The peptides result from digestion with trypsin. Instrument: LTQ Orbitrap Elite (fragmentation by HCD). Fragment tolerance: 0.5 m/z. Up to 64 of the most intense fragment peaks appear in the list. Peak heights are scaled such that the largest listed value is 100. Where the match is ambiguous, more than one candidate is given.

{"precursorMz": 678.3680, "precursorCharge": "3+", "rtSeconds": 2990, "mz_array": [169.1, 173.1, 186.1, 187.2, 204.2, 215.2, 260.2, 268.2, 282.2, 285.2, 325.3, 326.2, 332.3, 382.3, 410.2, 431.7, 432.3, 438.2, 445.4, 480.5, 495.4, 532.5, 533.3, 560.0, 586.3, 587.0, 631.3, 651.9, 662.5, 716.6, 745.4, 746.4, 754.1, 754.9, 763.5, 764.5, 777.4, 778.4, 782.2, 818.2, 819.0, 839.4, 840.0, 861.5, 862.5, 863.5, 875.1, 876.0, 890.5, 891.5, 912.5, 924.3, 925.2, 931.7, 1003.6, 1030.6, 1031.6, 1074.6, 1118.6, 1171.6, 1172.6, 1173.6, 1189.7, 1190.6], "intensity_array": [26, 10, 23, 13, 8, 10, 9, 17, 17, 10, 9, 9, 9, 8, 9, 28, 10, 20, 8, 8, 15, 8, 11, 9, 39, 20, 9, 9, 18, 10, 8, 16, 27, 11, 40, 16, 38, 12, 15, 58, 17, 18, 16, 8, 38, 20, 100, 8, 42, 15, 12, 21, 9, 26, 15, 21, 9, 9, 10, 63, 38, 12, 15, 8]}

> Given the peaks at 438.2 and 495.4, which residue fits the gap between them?
The peaks are 57.2 apart, matching glycine (G) with residue mass 57.0.

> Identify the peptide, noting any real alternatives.
1) PAIGVGPGNVPAIIDESADIK [0.99]

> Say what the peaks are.
169.1,b2
260.2,y2
282.2,b3
438.2,b5
480.5,b11++
495.4,b6
533.3,y5
586.3,y11++
662.5,y6
745.4,b9-H2O
746.4,b9-NH3
763.5,b9
764.5,b9 13C
777.4,y7
778.4,y7 13C
862.5,b10
863.5,b10 13C
890.5,y8
891.5,y8 13C
1003.6,y9
1030.6,b12
1031.6,b12 13C
1074.6,y10
1171.6,y11
1172.6,y11 13C

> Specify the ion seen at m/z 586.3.
Assignment for m/z 586.3: y11++, i.e. the last 11 residues (PAIIDESADIK), charge 2+.

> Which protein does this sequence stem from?
Aldehyde-alcohol dehydrogenase (Ccel_3198, B8I0G2, Ruminiclostridium cellulolyticum), residues 211 to 231.